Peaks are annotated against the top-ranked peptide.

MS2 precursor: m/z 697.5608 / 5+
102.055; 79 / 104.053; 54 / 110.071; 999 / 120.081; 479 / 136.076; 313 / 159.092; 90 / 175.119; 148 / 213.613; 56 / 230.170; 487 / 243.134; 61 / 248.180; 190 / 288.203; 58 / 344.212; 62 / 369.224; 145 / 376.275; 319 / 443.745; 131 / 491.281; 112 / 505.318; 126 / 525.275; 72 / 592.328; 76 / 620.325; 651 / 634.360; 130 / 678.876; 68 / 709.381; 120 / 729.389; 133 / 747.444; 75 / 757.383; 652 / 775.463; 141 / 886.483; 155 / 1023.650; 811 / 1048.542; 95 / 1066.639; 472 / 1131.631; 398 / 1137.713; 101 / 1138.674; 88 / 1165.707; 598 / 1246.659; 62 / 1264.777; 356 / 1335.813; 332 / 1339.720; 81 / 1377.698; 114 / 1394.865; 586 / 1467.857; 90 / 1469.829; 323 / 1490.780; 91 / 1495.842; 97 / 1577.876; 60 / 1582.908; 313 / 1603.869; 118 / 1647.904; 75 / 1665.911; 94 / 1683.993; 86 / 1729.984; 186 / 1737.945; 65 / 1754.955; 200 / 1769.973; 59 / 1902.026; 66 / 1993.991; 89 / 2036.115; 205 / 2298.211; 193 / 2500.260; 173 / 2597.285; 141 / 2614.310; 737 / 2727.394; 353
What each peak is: y1 +K[TMT6plex] (376.275), y2 +E (505.318), y4 +RN (775.463), y7 +LQD (1131.631), y8 +D (1246.659), y9 +M (1377.698), y10 +L (1490.780), y11 +L (1603.869), y14 +RYL (2036.115), y16 +FD (2298.211), y18 +SD (2500.260), y19 +N (2614.310), y20 +L (2727.394), b1 +[TMT6plex]-N (344.212), b2 +F (491.281), b3 +E (620.325), b4 +H (757.383), b14 (1993.991), y19-17 (2597.285), a3 (592.328), a4 (729.389), imm(E) (102.055), imm(M) (104.053), imm(H) (110.071), imm(F) (120.081), imm(Y) (136.076), intact tag (230.170)
Candidates: {"[TMT6plex]-NFEHLNSDFDRYLLLMDLQDRNEK[TMT6plex]": "99%"}
Formula: C148[13C]8H241N39[15N]2O47S; Calculated mass: 3482.7658 Da; Precursor error: +0.5 ppm; Bonds covered: 16 of 23; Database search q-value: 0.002; Protein: NADP-dependent malic enzyme (ME1, P48163); Location: 61-84; Species: Homo sapiens; Neutral mass: 3482.768 Da; Residues the ladder does not order: S7-D8, F9-D10, R11-L13, L18-D20, R21-N22

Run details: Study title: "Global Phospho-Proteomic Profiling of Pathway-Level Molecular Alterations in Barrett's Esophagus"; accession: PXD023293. The sample under study is from Homo sapiens. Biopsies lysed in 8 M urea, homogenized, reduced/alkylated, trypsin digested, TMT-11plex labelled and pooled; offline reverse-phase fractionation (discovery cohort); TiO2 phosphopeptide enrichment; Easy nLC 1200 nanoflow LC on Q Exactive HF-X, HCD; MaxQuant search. Conditions of this sample: material: esophageal biopsy; multiplexed: Barrett's esophagus, paired adjacent normal and non-Barrett's control biopsies. Proteins were subjected to digestion with trypsin. Instrument for these spectra: Q Exactive HF-X. Fragment peaks have been charge-reduced to 1+ wherever their charge could be determined.